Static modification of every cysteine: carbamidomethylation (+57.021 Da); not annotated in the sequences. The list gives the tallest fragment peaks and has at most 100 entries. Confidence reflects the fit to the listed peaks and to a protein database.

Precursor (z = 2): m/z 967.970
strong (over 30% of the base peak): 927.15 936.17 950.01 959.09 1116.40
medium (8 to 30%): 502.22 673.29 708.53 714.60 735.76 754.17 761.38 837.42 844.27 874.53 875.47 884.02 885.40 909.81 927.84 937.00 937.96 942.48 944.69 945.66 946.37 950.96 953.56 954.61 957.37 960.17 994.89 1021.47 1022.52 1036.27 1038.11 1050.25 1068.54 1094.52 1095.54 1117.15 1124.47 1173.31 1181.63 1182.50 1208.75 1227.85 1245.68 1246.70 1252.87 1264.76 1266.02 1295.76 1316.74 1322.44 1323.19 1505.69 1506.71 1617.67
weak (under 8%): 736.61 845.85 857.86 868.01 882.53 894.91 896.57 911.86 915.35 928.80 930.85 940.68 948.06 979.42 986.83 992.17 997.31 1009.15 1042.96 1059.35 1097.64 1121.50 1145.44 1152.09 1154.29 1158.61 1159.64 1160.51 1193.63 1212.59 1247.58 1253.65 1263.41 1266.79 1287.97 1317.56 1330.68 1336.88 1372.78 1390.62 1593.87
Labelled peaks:
- precursor-H2O 2+, 959.09
- y8, 874.53
- y11, 1245.68
- y7, 761.38
- y13 2+, 708.53
- y12, 1316.74
- y9, 1021.47
- b5-H2O, 502.22
- y11 iso1, 1246.70
- y10, 1158.61
- y12 iso1, 1317.56
- y10 iso1, 1159.64
- b13, 1390.62
Shortlist:
1) EGAFDVASHM[Oxidation]LSELLGSR, 0.90
Molecular formula: C82H131N23O29S
Theoretical neutral mass: 1933.9204 Da
Backbone bonds with an ion: 8 of 17
Source protein: Lipoxygenase (KP509_38G012900, A0A8T2Q1X5)
Position in protein: 90-107
Residues whose order the peaks leave open: E1-D5, S12-E13, L14-R18

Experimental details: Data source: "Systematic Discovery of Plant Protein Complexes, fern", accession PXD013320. The origin of the sample is Ceratopteris richardii. Sample conditions: run type: fraction series; material: frond extract; extract: native extract, size exclusion chromatography. Digestion of the proteins employed trypsin. The measurements were made on Orbitrap Fusion. The fragment scans are low resolution (about ±0.5 m/z).